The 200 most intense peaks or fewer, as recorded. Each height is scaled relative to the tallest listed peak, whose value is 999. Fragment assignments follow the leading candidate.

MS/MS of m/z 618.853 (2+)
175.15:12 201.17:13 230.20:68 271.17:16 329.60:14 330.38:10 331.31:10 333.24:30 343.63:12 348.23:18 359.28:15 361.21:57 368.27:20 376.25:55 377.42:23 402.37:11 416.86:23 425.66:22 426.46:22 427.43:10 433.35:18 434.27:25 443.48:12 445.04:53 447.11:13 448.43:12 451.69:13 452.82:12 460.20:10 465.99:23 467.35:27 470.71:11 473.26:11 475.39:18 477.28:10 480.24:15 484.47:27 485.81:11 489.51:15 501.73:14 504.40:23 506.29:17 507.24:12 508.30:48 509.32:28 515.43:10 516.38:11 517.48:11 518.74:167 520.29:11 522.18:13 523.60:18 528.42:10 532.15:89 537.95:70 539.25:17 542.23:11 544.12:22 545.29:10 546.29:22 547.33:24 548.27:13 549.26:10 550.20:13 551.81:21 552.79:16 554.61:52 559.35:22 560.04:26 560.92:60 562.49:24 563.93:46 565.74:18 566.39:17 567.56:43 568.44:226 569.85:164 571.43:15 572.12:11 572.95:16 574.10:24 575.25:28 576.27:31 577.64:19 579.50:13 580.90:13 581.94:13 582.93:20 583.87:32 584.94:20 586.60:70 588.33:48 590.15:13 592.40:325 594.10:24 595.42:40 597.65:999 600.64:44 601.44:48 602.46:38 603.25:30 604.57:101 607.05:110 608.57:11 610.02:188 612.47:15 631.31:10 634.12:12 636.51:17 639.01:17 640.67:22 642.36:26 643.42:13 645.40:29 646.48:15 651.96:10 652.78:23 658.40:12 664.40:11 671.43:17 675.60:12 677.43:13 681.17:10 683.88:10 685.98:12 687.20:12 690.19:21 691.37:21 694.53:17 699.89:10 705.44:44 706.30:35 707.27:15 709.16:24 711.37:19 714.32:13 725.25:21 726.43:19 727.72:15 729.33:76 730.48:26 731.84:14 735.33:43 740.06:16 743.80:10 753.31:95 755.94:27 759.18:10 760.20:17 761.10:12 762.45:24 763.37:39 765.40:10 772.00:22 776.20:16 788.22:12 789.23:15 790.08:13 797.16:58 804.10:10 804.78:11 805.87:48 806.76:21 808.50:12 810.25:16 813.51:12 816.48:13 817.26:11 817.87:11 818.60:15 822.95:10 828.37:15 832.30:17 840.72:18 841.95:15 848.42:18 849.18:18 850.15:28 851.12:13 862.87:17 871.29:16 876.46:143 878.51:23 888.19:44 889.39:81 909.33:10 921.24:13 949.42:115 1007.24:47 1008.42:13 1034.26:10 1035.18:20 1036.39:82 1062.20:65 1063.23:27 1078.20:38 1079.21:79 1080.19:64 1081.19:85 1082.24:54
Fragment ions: 642.36 = y6, 729.33 = y7, 876.46 = y8, 361.21 = b1, 508.30 = b2, 753.31 = b5, 949.42 = b7, 735.33 = b5-H2O, 333.24 = a1, 610.02 = precursor-H2O++, 643.42 = y6 13C, 730.48 = y7 13C
Best candidate: (+229.16)-MFSGTPVIR (99%)
Modifications: a TMT 6/10/11-plex tag on the N-terminus
Elemental formula: C53[13C]4H94N13[15N]O14S
Theoretical neutral mass: 1235.6899 Da
Cleavages seen: 5 of 8
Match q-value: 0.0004
Order not shown by the fragments: G4-T5, P6-V7, I8-R9

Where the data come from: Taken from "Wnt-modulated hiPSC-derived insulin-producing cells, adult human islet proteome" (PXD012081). The biological material was derived from Homo sapiens. Recorded for this sample: run type: fraction series; material: hiPSC-derived pancreatic endocrine cells and adult pancreatic islets (mixed in TMT pool); extract: basic pH reversed-phase peptide fraction. Digestion was done with trypsin. Peptides were fragmented with CID and the spectra were recorded on Orbitrap Fusion. Expect fragment mass errors of up to 0.5 m/z.